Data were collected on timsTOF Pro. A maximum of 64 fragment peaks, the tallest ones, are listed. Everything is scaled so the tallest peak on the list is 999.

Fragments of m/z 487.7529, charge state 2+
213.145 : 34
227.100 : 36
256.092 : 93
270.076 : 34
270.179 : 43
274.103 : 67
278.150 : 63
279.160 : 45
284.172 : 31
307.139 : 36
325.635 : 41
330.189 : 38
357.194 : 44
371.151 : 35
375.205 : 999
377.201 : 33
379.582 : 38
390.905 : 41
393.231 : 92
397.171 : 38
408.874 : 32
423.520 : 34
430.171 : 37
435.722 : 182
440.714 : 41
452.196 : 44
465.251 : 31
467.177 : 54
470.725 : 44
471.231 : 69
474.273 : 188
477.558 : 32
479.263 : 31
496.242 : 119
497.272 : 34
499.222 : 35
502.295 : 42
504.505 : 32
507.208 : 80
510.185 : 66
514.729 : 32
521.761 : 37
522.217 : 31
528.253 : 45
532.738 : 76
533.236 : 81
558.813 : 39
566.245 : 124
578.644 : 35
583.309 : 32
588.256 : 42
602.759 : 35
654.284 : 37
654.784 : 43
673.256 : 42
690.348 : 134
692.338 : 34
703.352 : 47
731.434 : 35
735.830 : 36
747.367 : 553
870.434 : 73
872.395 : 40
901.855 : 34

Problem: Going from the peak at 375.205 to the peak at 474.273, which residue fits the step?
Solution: gap=99.068; residue=valine (V); residue mass=99.068

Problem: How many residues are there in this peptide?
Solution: 9 amino acid residues.

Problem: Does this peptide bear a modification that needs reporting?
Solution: No, none.

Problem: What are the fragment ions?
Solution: 256.092 -> internal-GSE-H2O, 274.103 -> internal-GSE, 278.150 -> y2, 357.194 -> y3-H2O, 375.205 -> y3, 474.273 -> y4, 690.348 -> y6, 747.367 -> y7

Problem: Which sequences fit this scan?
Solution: NLGSEVPMK 0.99

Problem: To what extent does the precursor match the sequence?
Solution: Using the theoretical m/z of 487.7524, one obtains an error of +1.0 ppm.